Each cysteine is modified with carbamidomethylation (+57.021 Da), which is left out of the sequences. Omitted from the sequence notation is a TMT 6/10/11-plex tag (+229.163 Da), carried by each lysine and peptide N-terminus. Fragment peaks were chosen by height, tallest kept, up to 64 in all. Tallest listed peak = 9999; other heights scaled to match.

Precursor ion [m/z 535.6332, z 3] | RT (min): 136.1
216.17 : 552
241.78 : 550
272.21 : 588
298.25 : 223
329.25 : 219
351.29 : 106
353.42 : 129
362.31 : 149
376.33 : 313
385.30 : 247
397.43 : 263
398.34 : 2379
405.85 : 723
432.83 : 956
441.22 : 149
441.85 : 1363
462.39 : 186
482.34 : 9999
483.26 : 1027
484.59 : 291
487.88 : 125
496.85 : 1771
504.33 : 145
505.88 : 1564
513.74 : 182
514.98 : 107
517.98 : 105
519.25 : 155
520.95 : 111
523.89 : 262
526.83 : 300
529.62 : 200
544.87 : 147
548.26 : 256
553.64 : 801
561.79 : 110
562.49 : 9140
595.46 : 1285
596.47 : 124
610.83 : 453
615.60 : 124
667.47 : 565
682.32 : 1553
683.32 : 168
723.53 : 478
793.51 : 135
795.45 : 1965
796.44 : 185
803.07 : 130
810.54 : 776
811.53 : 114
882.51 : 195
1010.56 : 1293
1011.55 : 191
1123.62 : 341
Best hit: SDSYISQLPLPR (99%)
Theoretical neutral mass: 1603.8773 Da | Precursor error: +0.3 ppm | Explained intensity: 89% | Bonds covered: 7 of 11 | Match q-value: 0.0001 | Protein match: Ankyrin repeat and SOCS box protein 3 (ASB3, Q9Y575) | Protein positions: 481-492 | Species: Homo sapiens | Residues whose order the peaks leave open: S1-Y4, P11-R12
Peak identities: y4^2 241.78 | y2 272.21 | y5^2 298.25 | y3 385.30 | b5^2 398.34 | y7^2 405.85 | b6-H2O^2 432.83 | b6^2 441.85 | y4 482.34 | y4 iso1 483.26 | b7-H2O^2 496.85 | b7^2 505.88 | b8-H2O^2 553.64 | b8^2 562.49 | y5 595.46 | y5 iso1 596.47 | b9^2 610.83 | b10^2 667.47 | b4 682.32 | b4 iso1 683.32 | y6 723.53 | b5 795.45 | b5 iso1 796.44 | y7 810.54 | y7 iso1 811.53 | b6 882.51 | b7 1010.56 | b7 iso1 1011.55 | b8 1123.62

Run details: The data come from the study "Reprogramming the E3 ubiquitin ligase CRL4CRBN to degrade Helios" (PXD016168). The sample under study is from Homo sapiens. Sample conditions: run type: fraction series; strain: Jurkat; material: cells; health: T-cell acute lymphoblastic leukemia cell line; time: 4 hours; tmt channels: vehicle (DMSO) x3, ALV1 1 µM, ALV2 1 µM; fraction: 19. Proteolysis was carried out with trypsin. Precursors were fragmented using CID; instrument: Orbitrap Fusion Lumos. Expect fragment mass errors of up to 0.5 m/z.